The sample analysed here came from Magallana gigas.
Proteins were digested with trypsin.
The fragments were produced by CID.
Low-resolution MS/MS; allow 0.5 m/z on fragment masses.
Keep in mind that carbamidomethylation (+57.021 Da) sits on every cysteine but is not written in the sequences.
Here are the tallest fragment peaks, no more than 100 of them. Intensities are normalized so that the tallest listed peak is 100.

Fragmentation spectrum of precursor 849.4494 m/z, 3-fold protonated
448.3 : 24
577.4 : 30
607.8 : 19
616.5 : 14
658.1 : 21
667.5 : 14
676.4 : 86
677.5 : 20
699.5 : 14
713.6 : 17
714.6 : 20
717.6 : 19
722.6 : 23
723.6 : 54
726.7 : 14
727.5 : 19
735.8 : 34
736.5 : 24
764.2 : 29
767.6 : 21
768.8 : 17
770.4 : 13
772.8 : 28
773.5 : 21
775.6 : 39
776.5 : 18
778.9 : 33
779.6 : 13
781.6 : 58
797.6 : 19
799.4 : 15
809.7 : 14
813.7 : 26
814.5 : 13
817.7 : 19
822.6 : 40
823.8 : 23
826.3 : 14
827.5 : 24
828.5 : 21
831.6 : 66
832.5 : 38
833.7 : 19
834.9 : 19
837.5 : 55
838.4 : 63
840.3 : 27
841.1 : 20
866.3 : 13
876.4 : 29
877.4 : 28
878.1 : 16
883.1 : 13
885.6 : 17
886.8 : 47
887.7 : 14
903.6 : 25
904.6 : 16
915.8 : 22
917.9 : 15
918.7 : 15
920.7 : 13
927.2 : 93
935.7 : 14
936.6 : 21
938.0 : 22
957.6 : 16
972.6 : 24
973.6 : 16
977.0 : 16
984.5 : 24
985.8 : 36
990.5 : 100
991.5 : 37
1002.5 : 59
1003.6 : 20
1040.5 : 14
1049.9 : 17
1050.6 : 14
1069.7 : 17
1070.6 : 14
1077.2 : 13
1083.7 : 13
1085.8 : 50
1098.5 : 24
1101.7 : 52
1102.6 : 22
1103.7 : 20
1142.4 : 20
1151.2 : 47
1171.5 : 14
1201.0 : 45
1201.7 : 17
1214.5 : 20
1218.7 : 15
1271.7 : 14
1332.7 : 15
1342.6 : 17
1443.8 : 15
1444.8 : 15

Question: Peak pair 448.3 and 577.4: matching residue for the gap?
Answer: Gap 129.1: glutamate (E), residue mass 129.0.

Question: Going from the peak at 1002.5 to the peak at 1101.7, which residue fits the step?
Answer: The distance between the peaks is 99.2, which fits the residue mass of valine (V), 99.1.

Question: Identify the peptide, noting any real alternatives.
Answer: VSFGPQTWVVLNDINTVVEAMVK (confidence 0.99)

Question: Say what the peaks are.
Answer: 990.5 y9, 927.2 b17-H2O++, 676.4 y6, 1002.5 b9, 723.6 y13++, 1101.7 b10, 1085.8 b20++, 1151.2 b21++, 886.8 b16++, 1201.0 b22++, 822.6 y15++, 775.6 y7, 991.5 y9 isotope, 985.8 b18++, 778.9 b14++, 577.4 y5, 876.4 y8, 448.3 y4, 984.5 b9-H2O, 722.6 b13++, 915.8 y16++, 1102.6 b10 isotope, 677.5 y6 isotope, 1003.6 b9 isotope, 607.8 b11++, 776.5 y7 isotope, 1218.7 y11, 1332.7 y12, 1443.8 b13, 1444.8 b13 isotope

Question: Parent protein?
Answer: Cytochrome P450 1A1 (CGI_10002510, K1PKR5), residues 70 to 92.

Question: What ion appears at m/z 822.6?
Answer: The ion at m/z 822.6 is y15++, corresponding to the last 15 residues (VVLNDINTVVEAMVK), charge 2+.

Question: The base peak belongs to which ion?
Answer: m/z 990.5 is identified as y9, representing the last 9 residues (NTVVEAMVK), charge 1+.

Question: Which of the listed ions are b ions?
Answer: b9, b10, b11, b13, b14, b16, b18, b20, b21 and b22.